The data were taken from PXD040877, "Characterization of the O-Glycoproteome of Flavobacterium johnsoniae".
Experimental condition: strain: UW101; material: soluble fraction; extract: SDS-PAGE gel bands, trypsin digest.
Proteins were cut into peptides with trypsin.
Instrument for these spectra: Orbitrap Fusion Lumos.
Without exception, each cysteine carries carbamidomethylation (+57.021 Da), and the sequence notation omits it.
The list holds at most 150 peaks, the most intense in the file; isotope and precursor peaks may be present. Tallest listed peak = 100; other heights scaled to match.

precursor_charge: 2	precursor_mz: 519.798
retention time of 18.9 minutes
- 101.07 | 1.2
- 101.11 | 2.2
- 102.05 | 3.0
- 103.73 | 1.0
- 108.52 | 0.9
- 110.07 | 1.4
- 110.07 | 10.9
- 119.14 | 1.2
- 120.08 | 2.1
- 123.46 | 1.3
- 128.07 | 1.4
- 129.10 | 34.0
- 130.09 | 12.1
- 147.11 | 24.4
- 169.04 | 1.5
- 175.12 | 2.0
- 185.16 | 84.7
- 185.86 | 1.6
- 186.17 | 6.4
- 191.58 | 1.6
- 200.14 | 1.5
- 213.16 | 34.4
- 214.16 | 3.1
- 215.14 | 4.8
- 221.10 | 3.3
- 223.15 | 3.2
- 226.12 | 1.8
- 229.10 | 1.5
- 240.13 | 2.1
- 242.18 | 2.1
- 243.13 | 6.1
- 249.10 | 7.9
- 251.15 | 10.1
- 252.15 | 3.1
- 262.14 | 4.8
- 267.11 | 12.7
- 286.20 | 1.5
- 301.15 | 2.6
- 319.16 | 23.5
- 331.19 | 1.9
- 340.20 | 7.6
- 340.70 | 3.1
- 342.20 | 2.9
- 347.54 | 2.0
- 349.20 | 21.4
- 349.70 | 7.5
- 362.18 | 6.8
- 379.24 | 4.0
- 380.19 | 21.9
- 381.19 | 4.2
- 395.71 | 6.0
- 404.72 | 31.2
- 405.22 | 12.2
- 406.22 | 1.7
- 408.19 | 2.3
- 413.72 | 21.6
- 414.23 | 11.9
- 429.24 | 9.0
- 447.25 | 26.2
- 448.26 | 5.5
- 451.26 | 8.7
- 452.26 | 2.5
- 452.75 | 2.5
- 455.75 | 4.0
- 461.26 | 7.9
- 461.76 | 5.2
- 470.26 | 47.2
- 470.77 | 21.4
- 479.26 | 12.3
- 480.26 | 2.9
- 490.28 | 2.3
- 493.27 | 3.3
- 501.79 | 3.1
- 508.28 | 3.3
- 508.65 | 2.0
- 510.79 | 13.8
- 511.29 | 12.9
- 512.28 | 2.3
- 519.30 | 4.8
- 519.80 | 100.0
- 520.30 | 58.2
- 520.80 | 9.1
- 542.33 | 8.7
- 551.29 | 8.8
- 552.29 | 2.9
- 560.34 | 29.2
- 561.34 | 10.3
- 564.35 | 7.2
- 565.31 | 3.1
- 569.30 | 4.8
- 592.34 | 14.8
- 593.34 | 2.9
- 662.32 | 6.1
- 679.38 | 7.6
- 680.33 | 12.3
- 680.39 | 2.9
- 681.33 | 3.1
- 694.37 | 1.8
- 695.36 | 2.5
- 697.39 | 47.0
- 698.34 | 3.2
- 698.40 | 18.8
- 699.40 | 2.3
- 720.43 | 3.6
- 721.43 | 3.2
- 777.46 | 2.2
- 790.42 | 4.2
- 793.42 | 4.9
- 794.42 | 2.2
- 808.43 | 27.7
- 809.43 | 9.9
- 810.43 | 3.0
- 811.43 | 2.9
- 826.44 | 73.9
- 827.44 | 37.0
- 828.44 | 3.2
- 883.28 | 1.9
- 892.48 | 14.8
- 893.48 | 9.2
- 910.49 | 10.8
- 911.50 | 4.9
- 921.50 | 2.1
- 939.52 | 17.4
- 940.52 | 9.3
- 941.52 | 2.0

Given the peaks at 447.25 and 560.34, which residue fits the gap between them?
The peaks are 113.09 apart, matching leucine or isoleucine (L/I) with residue mass 113.08.

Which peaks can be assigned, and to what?
147.11 -> y1 +K, 262.14 -> y2 +D, 319.16 -> y3 +G, 447.25 -> y4 +K, 560.34 -> y5 +L, 697.39 -> y6 +H, 349.20 -> y6(2+), 826.44 -> y7 +Q(deam), 413.72 -> y7(2+), 939.52 -> y8 +L, 470.26 -> y8(2+), 213.16 -> b2 +VL, 342.20 -> b3 +Q(deam), 479.26 -> b4 +H, 240.13 -> b4(2+), 592.34 -> b5 +L, 720.43 -> b6 +K, 777.46 -> b7 +G, 892.48 -> b8 +D, 129.10 -> y1-H2O, 130.09 -> y1-NH3, 301.15 -> y3-H2O, 429.24 -> y4-H2O, 542.33 -> y5-H2O, 679.38 -> y6-H2O, 340.20 -> y6-H2O(2+), 808.43 -> y7-H2O, 404.72 -> y7-H2O(2+), 921.50 -> y8-H2O, 461.26 -> y8-H2O(2+), 185.16 -> a2, 451.26 -> a4, 564.35 -> a5, 510.79 -> prec-H2O(2+), 519.80 -> prec(2+), 215.14 -> int(LQ(deam)-CO), 223.15 -> int(HL-CO), 242.18 -> int(LK), 243.13 -> int(LQ(deam)), 251.15 -> int(HL), 267.11 -> int(Q(deam)H), 379.24 -> int(HLK), 380.19 -> int(LQ(deam)H), 493.27 -> int(LQ(deam)HL), 508.28 -> int(Q(deam)HLK), 101.11 -> K immonium, 110.07 -> H immonium, 186.17 -> a2 isotope, 214.16 -> b2 isotope, 252.15 -> int(HL) isotope, 340.70 -> y6-H2O(2+) isotope, 349.70 -> y6(2+) isotope, 381.19 -> int(LQ(deam)H) isotope, 405.22 -> y7-H2O(2+) isotope, 414.23 -> y7(2+) isotope, 448.26 -> y4 isotope, 461.76 -> y8-H2O(2+) isotope, 470.77 -> y8(2+) isotope, 480.26 -> b4 isotope, 511.29 -> prec-H2O(2+) isotope, 520.30 -> prec(2+) isotope, 520.80 -> prec(2+) 2nd isotope, 561.34 -> y5 isotope, 593.34 -> b5 isotope, 680.39 -> y6-H2O isotope, 698.40 -> y6 isotope, 699.40 -> y6 2nd isotope, 721.43 -> b6 isotope, 809.43 -> y7-H2O isotope, 810.43 -> y7-H2O 2nd isotope, 827.44 -> y7 isotope, 828.44 -> y7 2nd isotope, 893.48 -> b8 isotope, 940.52 -> y8 isotope, 941.52 -> y8 2nd isotope

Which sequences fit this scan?
VLQ(deam)HLKGDK
Estimated confidence: 0.99

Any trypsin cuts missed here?
The chain stayed uncut after K6, which makes 1.

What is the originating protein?
Large ribosomal subunit protein bL21 (rplU, A5FJP5), residues 63 to 71.